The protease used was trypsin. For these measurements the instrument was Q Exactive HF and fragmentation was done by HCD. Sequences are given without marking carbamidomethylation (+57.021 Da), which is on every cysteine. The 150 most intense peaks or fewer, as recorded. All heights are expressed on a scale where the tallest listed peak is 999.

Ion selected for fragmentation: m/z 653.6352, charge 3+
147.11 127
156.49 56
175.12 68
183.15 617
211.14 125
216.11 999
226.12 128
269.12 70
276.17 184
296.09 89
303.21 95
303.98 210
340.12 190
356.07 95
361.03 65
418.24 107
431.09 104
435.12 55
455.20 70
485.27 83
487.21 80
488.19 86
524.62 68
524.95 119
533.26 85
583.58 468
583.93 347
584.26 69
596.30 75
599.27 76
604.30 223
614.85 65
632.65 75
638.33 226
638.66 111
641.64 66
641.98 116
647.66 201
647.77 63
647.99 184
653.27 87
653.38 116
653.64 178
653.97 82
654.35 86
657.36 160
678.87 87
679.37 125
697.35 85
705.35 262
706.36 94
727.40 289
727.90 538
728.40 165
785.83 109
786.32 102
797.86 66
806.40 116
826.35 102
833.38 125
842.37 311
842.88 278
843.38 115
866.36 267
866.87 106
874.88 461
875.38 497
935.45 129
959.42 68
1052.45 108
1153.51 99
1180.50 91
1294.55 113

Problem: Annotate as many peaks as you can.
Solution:
| m/z | ion |
|---|---|
| 147.11 | y1 |
| 303.21 | y2 |
| 418.24 | y3 |
| 533.26 | y4 |
| 604.30 | y5 |
| 705.35 | y6 |
| 806.40 | y7 |
| 935.45 | y8 |
| 599.27 | y10^2 |
| 785.83 | y13^2 |
| 842.37 | y14^2 |
| 276.17 | b2 |
| 1153.51 | b9 |
| 1180.50 | y10-NH3 |
| 653.64 | precursor^3 |
| 653.97 | precursor^3 13C |
| 842.88 | y14^2 13C |
| 843.38 | y14^2 13C2 |

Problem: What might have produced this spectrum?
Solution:
1) FKLDEEFDETTADDRK, probability 99%

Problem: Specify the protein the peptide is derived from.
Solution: Adipocyte fatty acid-binding protein (fabp4b, Q503X5), residues 66 to 81.

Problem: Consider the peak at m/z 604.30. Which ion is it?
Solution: m/z 604.30: y5, the last 5 residues (ADDRK), charge 1+.